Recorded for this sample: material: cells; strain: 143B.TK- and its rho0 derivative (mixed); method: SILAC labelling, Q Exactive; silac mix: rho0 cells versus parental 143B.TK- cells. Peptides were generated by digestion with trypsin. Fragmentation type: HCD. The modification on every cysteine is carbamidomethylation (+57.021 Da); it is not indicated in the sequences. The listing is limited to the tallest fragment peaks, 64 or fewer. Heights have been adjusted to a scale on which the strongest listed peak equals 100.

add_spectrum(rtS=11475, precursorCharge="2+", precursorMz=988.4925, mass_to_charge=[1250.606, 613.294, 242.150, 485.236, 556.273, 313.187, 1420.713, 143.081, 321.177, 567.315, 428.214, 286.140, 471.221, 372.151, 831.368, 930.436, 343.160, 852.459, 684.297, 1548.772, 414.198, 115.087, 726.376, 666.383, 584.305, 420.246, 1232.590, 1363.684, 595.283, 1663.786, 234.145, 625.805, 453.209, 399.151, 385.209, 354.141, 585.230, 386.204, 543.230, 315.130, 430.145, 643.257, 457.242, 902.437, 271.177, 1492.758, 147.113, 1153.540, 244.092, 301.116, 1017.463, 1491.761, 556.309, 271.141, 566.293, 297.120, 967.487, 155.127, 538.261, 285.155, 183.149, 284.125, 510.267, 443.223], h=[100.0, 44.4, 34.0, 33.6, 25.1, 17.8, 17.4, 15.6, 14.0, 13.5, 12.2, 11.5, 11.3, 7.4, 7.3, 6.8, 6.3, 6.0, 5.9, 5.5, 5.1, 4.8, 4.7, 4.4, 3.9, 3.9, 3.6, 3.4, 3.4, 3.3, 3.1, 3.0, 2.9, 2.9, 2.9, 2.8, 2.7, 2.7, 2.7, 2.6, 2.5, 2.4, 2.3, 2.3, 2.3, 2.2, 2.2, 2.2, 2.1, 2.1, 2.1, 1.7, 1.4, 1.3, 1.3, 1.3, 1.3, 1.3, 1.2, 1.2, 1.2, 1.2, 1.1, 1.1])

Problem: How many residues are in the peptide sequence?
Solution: Residue count: 19.

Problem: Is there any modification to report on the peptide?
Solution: Yes, carbamylation on the N-terminus.

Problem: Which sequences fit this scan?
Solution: [Carbamyl]-VVADGAGLPGEDWVFVSSK (99%)

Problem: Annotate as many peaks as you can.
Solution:
1250.606 → y11
613.294 → b7
242.150 → b2
485.236 → b5
556.273 → b6
313.187 → b3
1420.713 → y13
143.081 → b1
321.177 → y3
567.315 → y5
428.214 → b4
286.140 → internal VAD
343.160 → internal VADG
852.459 → y7
684.297 → internal PGEDWV
1548.772 → y15
115.087 → a1
726.376 → b8
666.383 → y6
420.246 → y4
1232.590 → y11-H2O
1363.684 → y12
595.283 → b7-H2O
1663.786 → y16
234.145 → y2
625.805 → y11++
399.151 → internal PGED
585.230 → internal PGEDW
315.130 → internal ADGA
457.242 → a5
1492.758 → y14 13C
147.113 → y1
244.092 → internal ADG
301.116 → internal DGAG
1491.761 → y14
967.487 → y8
538.261 → b6-H2O
284.125 → internal PGE

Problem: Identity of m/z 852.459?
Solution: For m/z 852.459, the assignment is y7: the last 7 residues (WVFVSSK), charge 1+.